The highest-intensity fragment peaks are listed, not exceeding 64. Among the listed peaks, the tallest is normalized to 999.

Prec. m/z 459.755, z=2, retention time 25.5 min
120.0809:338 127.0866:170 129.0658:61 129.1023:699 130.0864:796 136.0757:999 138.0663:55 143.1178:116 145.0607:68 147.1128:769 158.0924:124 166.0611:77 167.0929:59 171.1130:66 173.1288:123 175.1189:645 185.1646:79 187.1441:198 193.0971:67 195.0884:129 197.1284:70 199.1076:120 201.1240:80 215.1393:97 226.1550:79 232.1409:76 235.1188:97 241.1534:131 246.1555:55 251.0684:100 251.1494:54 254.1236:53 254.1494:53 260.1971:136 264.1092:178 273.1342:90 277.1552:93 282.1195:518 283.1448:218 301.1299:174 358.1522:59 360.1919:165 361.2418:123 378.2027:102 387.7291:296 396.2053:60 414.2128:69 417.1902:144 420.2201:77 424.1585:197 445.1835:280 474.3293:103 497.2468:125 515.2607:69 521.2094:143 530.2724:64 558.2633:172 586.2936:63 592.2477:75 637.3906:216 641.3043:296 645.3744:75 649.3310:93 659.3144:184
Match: SGHYLTIK
How sure: 99%
Close rivals: none close
PTMs: none; Calculated mass: 917.4971 Da; Cleavages seen: 6 of 7; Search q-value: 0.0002; From protein: RNA helicase (PTSG_12843, F2UN04); Position in protein: 509-516; Protein's organism: Salpingoeca rosetta
Ions assigned:
120.0809 338 ?
127.0866 170 ?
129.0658 61 ?
129.1023 699 y_1-H2O
130.0864 796 y_1-NH3
136.0757 999 immonium Y
138.0663 55 ?
143.1178 116 ?
145.0607 68 b_2
147.1128 769 y_1
158.0924 124 ?
166.0611 77 ?
167.0929 59 int. GH-CO
171.1130 66 ?
173.1288 123 ?
175.1189 645 ?
185.1646 79 ?
187.1441 198 int. LT-CO
193.0971 67 ?
195.0884 129 int. GH
197.1284 70 int. LT-H2O
199.1076 120 ?
201.1240 80 ?
215.1393 97 int. LT
226.1550 79 ?
232.1409 76 ?
235.1188 97 ?
241.1534 131 ?
246.1555 55 ?
251.0684 100 ?
251.1494 54 ?
254.1236 53 a_3
254.1494 53 ?
260.1971 136 y_2
264.1092 178 b_3-H2O
273.1342 90 int. HY-CO
277.1552 93 int. YL
282.1195 518 b_3
283.1448 218 ?
301.1299 174 int. HY
358.1522 59 int. GHY
360.1919 165 int. YLT-H2O
361.2418 123 y_3
378.2027 102 int. YLT
387.7291 296 y_6++
396.2053 60 ?
414.2128 69 int. HYL
417.1902 144 a_4
420.2201 77 ?
424.1585 197 ?
445.1835 280 b_4
474.3293 103 y_4
497.2468 125 ?
515.2607 69 int. HYLT
521.2094 143 ?
530.2724 64 a_5
558.2633 172 b_5
586.2936 63 ?
592.2477 75 ?
637.3906 216 y_5
641.3043 296 b_6-H2O
645.3744 75 ?
649.3310 93 ?
659.3144 184 b_6

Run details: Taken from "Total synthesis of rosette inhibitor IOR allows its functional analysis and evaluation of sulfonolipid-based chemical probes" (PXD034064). The enzyme used for digestion was trypsin.